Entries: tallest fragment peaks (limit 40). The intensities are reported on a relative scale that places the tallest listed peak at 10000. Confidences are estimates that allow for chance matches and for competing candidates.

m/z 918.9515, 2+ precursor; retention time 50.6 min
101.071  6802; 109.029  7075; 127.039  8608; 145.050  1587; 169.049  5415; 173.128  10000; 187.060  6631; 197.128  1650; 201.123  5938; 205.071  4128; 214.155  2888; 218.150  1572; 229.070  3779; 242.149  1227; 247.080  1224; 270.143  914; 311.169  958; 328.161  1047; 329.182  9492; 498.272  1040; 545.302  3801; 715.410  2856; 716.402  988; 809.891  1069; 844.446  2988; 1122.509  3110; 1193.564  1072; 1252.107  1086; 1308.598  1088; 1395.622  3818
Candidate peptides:
- SIQLSDADYEAVNNVAK, 0.99
Modifications: none
Formula: C78H125N21O30
Calculated monoisotopic mass: 1835.8901 Da
Explained intensity: 58%
Bonds covered: 9 of 16
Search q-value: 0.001
Residues whose order the peaks leave open: S1-I2, A7-Y9, A11-V12, N13-V15, A16-K17
Fragment matches:
mz,ion
101.071,Q immonium
173.128,a2
201.123,b2
214.155,internal-IQ-CO
218.150,y2
242.149,internal-IQ
311.169,b3-H2O
328.161,internal-VNN
329.182,b3
545.302,y5
715.410,y7
809.891,y15-H2O^2
844.446,y8
1122.509,b10
1193.564,y11
1308.598,y12
1395.622,y13

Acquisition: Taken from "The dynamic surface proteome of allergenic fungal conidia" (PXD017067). Cleaved with trypsin. Data acquired on Q Exactive.